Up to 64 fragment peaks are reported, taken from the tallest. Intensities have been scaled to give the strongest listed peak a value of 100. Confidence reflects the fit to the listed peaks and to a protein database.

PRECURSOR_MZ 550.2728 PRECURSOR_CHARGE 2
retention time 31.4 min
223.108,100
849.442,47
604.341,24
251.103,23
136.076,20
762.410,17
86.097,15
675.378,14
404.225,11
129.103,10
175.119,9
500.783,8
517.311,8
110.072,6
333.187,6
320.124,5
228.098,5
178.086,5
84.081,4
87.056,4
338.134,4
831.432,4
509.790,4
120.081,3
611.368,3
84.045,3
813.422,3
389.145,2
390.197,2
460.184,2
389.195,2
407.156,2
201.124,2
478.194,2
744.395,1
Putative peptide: SYSSASLASAR
Reliability: almost certain, 99%
Precursor mass error: +0.5 ppm; Backbone bonds with an ion: 8 of 10; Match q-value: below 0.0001; Protein: UPF0688 protein C1orf174 homolog (Q80WR5); Location: 20-30
Annotation:
ion	m/z
y1	175.12
y3	333.19
y4	404.23
y5	517.31
y6	604.34
y7	675.38
y8	762.41
y9	849.44
b2	251.10
b3	338.13
y8-H2O	744.40
y9-H2O	831.43
b3-H2O	320.12
b4-H2O	407.16
b5-H2O	478.19
a2	223.11
internal SL	201.12
immonium L/I	86.10
immonium Y	136.08

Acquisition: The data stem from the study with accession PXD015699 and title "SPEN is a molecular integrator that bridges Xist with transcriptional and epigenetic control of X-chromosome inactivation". The biological source of the sample is Mus musculus. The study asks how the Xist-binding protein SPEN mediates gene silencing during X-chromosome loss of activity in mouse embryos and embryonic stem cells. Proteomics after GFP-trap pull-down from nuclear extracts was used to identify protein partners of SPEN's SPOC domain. Sample conditions: material: nuclear extract; extract: GFP-trap immunoprecipitate. The enzyme used for digestion was trypsin. Instrument: Q Exactive HF-X, HCD.